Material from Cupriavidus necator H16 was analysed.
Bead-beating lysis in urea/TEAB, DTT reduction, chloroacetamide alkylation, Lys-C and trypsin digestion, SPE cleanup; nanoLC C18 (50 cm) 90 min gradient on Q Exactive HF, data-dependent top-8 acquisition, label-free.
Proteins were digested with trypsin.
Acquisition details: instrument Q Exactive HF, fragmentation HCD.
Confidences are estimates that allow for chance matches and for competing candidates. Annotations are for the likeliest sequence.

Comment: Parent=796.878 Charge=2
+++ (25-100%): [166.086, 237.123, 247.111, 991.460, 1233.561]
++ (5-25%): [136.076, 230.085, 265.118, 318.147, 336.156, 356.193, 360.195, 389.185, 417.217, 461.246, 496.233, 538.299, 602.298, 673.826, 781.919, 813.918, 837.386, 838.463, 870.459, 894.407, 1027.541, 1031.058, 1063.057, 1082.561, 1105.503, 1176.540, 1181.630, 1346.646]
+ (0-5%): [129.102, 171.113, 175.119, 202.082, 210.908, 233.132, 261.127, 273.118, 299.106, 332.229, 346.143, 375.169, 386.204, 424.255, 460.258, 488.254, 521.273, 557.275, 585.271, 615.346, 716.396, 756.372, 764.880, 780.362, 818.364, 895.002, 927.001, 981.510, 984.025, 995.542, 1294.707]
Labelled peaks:
internal IG 171.11
y1 175.12
internal M[Oxidation]I-CO 233.13
b2 247.11
internal M[Oxidation]I 261.13
internal M[Oxidation]IG 318.15
internal IGAN 356.19
b3 360.20
internal M[Oxidation]IGA 389.19
b4 417.22
b5-CH4SO 424.26
a5 460.26
y4 461.25
b5 488.25
y10++ 496.23
b6-CH4SO 538.30
b6-NH3 585.27
b6 602.30
y14++ 673.83
b8 756.37
parent-CH4SO++ 764.88
y7 780.36
y8 837.39
y9 894.41
y10 991.46
y11 1105.50
y12 1176.54
y13 1233.56
y14 1346.65
Peptide: VM[Oxidation]IGANPGGGFDQTGR [99%]
Modified residues: oxidation on M2; Formula: C66H105N21O23S; Matched intensity: 54%; Bonds covered: 10 of 15; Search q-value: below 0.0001; Protein: Probable extra-cytoplasmic solute receptor,putative component of transport system, tripartite tricarboxylate transport (TTT) family (H16_A3718, Q0K5E7); Protein positions: 35-50; Organism: Cupriavidus necator; Precursor neutral mass: 1591.741 Da; Order not fixed by the main ion series: V1-M2, G10-D12, Q13-G15
Likely interfering peptide: TYASNILGM[Oxidation]QLVTHQTGPEGKK (3+), giving b2 265.12, y3 332.23, b3 336.16, y6 615.35, y7 716.40, y9 981.51, y10 1082.56, y11 1181.63, y12 1294.71